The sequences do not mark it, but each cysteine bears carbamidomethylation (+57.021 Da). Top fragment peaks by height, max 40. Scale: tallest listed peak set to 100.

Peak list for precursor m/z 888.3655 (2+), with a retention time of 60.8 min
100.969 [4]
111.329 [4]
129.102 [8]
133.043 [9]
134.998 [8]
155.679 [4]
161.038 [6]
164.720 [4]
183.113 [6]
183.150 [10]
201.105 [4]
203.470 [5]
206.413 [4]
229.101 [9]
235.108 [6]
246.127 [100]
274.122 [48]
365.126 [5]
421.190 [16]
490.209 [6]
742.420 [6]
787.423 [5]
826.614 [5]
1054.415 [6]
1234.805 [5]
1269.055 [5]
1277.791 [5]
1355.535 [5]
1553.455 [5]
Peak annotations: y9+ (1054.415); y12+ (1355.535); b2+ (274.122); b3+ (421.190); y1-H2O+ (129.102); b4-H2O+ (490.209); a1+ (133.043); a2+ (246.127); FS internal (235.108)
Best candidate: CIFSVDSNCQESDSK (prob. 60%)
Measured neutral mass: 1774.716 Da

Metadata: Species: Mus musculus. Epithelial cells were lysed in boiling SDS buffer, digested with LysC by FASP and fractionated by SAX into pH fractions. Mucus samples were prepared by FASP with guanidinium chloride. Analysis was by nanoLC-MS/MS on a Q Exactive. Sample details: fraction: SAX fraction pH 11. Fragmentation method: HCD.